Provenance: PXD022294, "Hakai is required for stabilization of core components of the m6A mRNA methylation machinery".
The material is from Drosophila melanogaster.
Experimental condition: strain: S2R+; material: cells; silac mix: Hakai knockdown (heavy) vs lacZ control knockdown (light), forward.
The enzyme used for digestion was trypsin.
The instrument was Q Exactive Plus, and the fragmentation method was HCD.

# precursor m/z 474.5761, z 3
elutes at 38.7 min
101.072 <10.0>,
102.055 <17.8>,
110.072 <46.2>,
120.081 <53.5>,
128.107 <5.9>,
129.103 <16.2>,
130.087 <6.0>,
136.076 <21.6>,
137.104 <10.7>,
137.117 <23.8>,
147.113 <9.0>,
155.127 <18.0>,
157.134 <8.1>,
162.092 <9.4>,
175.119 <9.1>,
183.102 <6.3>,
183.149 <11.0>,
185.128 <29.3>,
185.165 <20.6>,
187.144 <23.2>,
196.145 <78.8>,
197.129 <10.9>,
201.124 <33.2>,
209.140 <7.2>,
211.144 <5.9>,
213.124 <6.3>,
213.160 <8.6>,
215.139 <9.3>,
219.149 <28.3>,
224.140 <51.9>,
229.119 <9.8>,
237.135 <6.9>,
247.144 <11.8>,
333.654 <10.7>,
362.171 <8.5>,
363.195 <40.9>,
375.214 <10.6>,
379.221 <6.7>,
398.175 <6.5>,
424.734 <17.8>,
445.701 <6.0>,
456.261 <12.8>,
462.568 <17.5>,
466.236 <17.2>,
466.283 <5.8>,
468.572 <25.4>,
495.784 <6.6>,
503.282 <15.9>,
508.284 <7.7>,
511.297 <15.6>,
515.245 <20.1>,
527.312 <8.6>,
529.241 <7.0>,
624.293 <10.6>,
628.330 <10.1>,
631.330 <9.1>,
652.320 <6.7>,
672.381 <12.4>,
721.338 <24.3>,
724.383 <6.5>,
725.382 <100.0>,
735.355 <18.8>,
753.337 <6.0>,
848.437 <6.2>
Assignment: no confident match
Observed mass: 1420.706 Da